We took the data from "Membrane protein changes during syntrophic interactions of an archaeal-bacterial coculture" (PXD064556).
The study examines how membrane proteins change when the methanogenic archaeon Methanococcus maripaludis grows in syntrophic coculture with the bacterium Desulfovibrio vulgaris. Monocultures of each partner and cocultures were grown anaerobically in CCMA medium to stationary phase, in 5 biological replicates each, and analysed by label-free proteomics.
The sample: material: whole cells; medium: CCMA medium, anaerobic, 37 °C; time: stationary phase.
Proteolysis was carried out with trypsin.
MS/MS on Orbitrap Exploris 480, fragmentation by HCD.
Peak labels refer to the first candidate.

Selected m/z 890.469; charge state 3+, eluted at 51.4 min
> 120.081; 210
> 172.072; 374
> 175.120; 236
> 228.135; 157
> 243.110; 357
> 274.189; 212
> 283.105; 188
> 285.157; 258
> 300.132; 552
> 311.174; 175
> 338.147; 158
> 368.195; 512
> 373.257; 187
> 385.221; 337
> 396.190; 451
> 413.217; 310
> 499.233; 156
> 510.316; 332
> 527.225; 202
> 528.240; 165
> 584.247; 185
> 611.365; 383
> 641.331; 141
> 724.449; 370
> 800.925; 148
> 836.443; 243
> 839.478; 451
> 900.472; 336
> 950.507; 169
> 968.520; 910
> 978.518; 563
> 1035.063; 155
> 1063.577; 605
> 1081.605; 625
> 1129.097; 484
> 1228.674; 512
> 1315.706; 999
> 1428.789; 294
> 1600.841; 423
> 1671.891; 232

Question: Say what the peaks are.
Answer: 175.12 = y1 +R, 274.19 = y2 +V, 373.26 = y3 +V, 510.32 = y4 +H, 611.37 = y5 +T, 724.45 = y6 +L, 839.48 = y7 +D, 968.52 = y8 +E, 1081.61 = y9 +I, 1228.67 = y10 +F, 1315.71 = y11 +S, 1428.79 = y12 +I, 1600.84 = y14 +GD, 800.93 = y14 2+, 1671.89 = y15 +A, 836.44 = y15 2+, 900.47 = y16 2+ +Q, 978.52 = y18 2+ +GV, 1035.06 = y19 2+ +L, 1063.58 = y20 2+ +G, 1129.10 = y21 2+ +M, 172.07 = b2 +NG, 243.11 = b3 +A, 300.13 = b4 +G, 413.22 = b5 +L, 950.51 = y8-H2O, 283.11 = b4-NH3, 396.19 = b5-NH3, 527.23 = b6-NH3, 584.25 = b7-NH3, 385.22 = a5, 228.14 = int VQ, 285.16 = int GVQ, 120.08 = imm F

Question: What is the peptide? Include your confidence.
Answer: NGAGLMGLGVQAGDISFIEDLTHVVR
How sure: confident

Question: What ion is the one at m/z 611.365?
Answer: The identity of the m/z 611.365 peak is y5: the last 5 residues (THVVR), charge 1+.